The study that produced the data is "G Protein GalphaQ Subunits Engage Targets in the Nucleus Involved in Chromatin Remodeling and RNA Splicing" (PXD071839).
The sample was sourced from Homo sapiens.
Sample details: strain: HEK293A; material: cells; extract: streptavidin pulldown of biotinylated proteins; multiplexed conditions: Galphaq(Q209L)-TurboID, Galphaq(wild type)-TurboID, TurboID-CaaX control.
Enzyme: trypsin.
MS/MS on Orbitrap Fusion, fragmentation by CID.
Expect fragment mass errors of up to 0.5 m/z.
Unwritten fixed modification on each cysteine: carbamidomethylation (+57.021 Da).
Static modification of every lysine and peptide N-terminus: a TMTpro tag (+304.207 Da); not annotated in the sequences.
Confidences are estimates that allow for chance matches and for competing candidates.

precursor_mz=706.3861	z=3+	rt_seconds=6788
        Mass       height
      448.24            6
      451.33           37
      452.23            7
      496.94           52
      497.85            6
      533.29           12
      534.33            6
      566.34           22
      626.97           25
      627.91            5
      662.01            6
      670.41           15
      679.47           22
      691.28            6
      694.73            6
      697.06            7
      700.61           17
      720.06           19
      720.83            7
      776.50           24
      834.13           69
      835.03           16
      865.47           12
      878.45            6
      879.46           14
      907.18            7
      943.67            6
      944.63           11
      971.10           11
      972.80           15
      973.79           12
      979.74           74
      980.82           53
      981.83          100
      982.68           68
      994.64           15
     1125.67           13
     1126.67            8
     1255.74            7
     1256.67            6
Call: SLSREDMESVLDK 0.99
Theoretical neutral mass: 2116.1331 Da | Intensity explained: 43% | Bond coverage: 7 of 12 | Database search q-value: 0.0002 | Order taken from the database: S1-D6
Explained peaks: 834.13 [b12^2]; 496.94 [b6^2]; 451.33 [y1]; 626.97 [b8^2]; 776.50 [b11^2]; 566.34 [y2]; 679.47 [y3]; 720.06 [b10^2]; 700.61 [parent-H2O^3]; 994.64 [y6]; 670.41 [b9^2]; 1125.67 [y7]; 865.47 [y5]; 1126.67 [y7 13C]; 452.23 [y1 13C]